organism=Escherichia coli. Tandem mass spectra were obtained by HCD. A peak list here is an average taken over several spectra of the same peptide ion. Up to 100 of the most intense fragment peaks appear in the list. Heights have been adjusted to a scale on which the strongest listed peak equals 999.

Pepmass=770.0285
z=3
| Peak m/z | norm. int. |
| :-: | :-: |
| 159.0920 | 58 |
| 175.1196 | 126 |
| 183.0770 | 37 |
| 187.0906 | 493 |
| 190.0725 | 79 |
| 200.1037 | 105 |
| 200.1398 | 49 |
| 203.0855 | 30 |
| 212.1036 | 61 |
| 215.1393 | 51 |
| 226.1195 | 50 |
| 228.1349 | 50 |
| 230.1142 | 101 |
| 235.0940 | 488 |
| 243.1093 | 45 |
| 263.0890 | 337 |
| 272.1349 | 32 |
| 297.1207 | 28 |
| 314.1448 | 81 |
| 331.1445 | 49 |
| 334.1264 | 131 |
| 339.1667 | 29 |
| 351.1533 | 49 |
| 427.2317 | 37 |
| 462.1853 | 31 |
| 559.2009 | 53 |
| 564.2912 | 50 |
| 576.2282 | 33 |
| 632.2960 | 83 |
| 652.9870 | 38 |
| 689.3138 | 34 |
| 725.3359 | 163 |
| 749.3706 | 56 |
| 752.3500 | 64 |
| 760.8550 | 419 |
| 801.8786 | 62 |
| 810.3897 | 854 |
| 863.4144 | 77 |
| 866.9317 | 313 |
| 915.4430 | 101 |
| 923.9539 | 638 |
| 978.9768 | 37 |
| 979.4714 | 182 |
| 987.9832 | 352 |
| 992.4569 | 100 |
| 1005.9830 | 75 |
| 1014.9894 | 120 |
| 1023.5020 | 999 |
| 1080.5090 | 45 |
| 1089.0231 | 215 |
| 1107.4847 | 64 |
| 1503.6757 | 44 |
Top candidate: MMAQNIVAWRDENGQFQNR, 0.99
Cleavages seen: 15 of 18; Protein: Protein YhgF (yhgF, P46837); Residues: 515-533; Organism: Escherichia coli; Stretches of unproven order: G14-Q15, F16-N18
Annotation: 1023.5020 [y17 2+], 810.3897 [y13 2+], 923.9539 [y15 2+], 235.0940 [a2], 760.8550 [y12 2+], 987.9832 [y16 2+], 263.0890 [b2], 866.9317 [y14 2+], 1089.0231 [y18 2+], 979.4714 [y16-NH3 2+], 725.3359 [y11 2+], 334.1264 [b3], 175.1196 [y1], 1014.9894 [y17-NH3 2+], 200.1037 [internal AQ], 915.4430 [y15-NH3 2+], 992.4569 [y8], 632.2960 [y10 2+], 314.1448 [internal AQN], 863.4144 [y7], 1107.4847 [y9], 801.8786 [y13-NH3 2+], 159.0920 [immonium W], 749.3706 [y6], 559.2009 [b5-NH3], 228.1349 [internal NI], 564.2912 [y4], 200.1398 [internal NI-CO], 331.1445 [internal MAQ], 243.1093 [internal QN], 1080.5090 [y18-NH3 2+], 1503.6757 [y12-NH3], 978.9768 [y16-H2O 2+], 427.2317 [internal AQNI], 689.3138 [b6], 576.2282 [b5], 272.1349 [y2-NH3], 462.1853 [b4], 203.0855 [internal MA]